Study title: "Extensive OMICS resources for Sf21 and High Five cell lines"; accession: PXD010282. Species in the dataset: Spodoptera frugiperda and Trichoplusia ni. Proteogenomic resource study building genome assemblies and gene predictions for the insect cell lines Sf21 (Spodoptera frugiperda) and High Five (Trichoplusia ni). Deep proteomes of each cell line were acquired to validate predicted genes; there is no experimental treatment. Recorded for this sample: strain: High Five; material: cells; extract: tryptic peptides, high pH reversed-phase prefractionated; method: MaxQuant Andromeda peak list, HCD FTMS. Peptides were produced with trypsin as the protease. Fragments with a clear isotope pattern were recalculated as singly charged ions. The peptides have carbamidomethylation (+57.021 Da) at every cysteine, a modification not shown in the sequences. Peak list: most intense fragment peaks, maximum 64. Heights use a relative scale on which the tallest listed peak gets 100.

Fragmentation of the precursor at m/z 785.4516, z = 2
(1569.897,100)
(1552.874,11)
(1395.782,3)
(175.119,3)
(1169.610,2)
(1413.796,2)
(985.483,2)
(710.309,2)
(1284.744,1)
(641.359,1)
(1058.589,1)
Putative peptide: RELLETENIAILR [90%]
Modified residues: none
Precursor mass error: +0.0 ppm
Intensity explained: 90%
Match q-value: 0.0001
Precursor neutral mass: 1568.889 Da
Fragment annotation: 175.119 is y1, 641.359 is b5, 985.483 is b8, 1058.589 is y9, 1169.610 is b10, 1284.744 is y11, 1395.782 is b12, 1413.796 is y12, 1569.897 is precursor